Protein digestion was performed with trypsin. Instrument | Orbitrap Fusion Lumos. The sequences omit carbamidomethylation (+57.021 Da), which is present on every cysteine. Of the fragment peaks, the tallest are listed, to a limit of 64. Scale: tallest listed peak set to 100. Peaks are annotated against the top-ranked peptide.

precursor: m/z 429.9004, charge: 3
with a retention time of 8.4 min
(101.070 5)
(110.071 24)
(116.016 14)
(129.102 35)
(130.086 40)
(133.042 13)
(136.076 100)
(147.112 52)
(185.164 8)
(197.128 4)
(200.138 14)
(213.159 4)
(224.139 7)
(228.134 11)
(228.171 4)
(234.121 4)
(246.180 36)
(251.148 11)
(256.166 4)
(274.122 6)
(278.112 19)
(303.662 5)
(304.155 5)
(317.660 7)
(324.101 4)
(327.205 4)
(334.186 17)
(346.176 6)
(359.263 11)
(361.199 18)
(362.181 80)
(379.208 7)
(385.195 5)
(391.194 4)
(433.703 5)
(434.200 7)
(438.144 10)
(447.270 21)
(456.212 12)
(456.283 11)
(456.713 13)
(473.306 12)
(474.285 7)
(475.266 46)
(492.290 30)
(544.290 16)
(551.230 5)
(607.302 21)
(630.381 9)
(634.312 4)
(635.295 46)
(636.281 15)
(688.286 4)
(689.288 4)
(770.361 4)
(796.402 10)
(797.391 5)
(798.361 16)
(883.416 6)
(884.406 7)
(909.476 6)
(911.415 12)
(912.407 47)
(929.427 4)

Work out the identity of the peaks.
147.112 y1+ +K, 246.180 y2+ +V, 359.263 y3+ +I, 473.306 y4+ +N, 796.402 y6+ +CY, 909.476 y7+ +L, 379.208 b3+ +QLH, 492.290 b4+ +L, 929.427 b7+ +CYN, 129.102 y1-H2O+, 130.086 y1-NH3+, 228.171 y2-H2O+, 456.283 y4-NH3+, 224.139 b2-H2O+, 361.199 b3-H2O+, 362.181 b3-NH3+, 474.285 b4-H2O+, 475.266 b4-NH3+, 634.312 b5-H2O+, 635.295 b5-NH3+, 317.660 b5-H2O++, 798.361 b6-NH3+, 911.415 b7-H2O+, 912.407 b7-NH3+, 456.212 b7-H2O++, 101.070 a1+, 185.164 internal IV-CO, 200.138 internal NI-CO, 213.159 internal IV, 228.134 internal NI, 251.148 internal LH, 274.122 internal LC, 278.112 internal YN, 324.101 internal CY, 391.194 internal YNI, 438.144 internal CYN, 551.230 internal LCYN, 110.071 Imm-H, 133.042 Imm-C(cam), 136.076 Imm-Y, 456.713 b7-H2O++ 13C

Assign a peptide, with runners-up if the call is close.
QLHLCYNIVK, 99%

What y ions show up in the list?
y1, y2, y3, y4, y6 and y7.

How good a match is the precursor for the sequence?
The theoretical m/z is 429.9008, which gives an error of -0.9 ppm.

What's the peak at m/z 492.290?
That peak, m/z 492.290, is b4+: the first 4 residues (QLHL), charge 1+.